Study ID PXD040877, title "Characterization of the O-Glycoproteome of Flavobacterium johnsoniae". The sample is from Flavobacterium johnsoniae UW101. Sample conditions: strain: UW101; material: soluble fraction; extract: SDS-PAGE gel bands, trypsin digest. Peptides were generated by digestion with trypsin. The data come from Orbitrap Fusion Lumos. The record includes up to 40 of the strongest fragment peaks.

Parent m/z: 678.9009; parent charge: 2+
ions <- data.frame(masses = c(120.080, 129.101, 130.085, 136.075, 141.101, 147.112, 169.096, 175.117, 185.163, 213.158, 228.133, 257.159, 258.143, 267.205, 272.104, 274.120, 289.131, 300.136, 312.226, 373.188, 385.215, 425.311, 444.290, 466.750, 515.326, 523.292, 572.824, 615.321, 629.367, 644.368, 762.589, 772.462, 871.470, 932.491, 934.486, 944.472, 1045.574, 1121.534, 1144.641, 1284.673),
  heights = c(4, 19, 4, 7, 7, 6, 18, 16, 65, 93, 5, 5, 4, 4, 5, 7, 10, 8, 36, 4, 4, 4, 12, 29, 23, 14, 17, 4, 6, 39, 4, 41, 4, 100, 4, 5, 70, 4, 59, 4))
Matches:
1. VIVIC[+57.0215]KEAGIVR [99%]
Molecular formula: C60H109N17O16S; Precursor mass error: -6.4 ppm; Explained intensity: 84%; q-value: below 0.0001; From protein: Thioredoxin family protein (Fjoh_0571, A5FMG8); Protein's organism: Flavobacterium johnsoniae; Measured neutral mass: 1355.787 Da
Ion assignments:
| m/z | ion |
|---|---|
| 932.49 | y8 |
| 213.16 | b2 |
| 1045.57 | y9 |
| 185.16 | a2 |
| 1144.64 | y10 |
| 772.46 | y7 |
| 644.37 | y6 |
| 312.23 | b3 |
| 466.75 | y8++ |
| 515.33 | y5 |
| 572.82 | y10++ |
| 175.12 | y1 |
| 523.29 | y9++ |
| 444.29 | y4 |
| 289.13 | C[+57.0215]K internal |
| 274.12 | IC[+57.0215] internal |
| 629.37 | y11++ |
| 257.16 | y2-NH3 |
| 258.14 | KE internal |
| 425.31 | b4 |
| 373.19 | VIC[+57.0215] internal |